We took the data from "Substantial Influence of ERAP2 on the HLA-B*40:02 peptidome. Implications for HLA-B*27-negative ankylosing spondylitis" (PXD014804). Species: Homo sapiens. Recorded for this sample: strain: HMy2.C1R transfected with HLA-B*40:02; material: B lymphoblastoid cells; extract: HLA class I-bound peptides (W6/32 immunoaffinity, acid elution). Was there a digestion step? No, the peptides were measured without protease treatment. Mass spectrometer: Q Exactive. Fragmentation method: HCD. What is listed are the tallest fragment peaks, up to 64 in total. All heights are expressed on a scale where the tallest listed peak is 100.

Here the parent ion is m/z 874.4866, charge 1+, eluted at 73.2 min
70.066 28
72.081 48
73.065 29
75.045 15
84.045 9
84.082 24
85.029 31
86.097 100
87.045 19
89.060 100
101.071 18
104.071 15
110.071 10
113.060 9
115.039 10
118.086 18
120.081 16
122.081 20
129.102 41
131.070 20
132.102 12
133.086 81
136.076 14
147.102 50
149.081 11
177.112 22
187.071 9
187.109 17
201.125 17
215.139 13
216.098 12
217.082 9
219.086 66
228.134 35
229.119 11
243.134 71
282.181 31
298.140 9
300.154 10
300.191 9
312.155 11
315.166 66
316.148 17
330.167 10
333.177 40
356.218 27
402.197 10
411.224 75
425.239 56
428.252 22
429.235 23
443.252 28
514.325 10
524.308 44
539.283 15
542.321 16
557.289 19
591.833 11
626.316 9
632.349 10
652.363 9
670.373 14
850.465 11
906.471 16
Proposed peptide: LEISVQSV [very high]
Modified residues: none; Formula: C38H67N9O14; Calculated monoisotopic mass: 873.4807 Da; Intensity explained: 43%; Bond coverage: 6 of 7; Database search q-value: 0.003; Organism: Homo sapiens; Precursor neutral mass: 873.479 Da; Residues whose order the peaks leave open: L1-E2
Interpreted peaks: 72.081 Imm-V, 84.045 Imm-E-H2O, 86.097 Imm-L/I, 101.071 Imm-Q, 118.086 y_1, 187.109 y_2-H2O, 215.139 a_2, 243.134 b_2, 282.181 int ISV-H2O, 300.191 int ISV, 312.155 int EIS-H2O, 315.166 y_3-H2O, 330.167 int EIS, 333.177 y_3, 356.218 b_3, 402.197 int SVQS, 425.239 b_4-H2O, 428.252 int ISVQ, 429.235 int EISV, 443.252 b_4, 514.325 a_5, 524.308 b_5-H2O, 542.321 b_5, 652.363 b_6-H2O, 670.373 b_6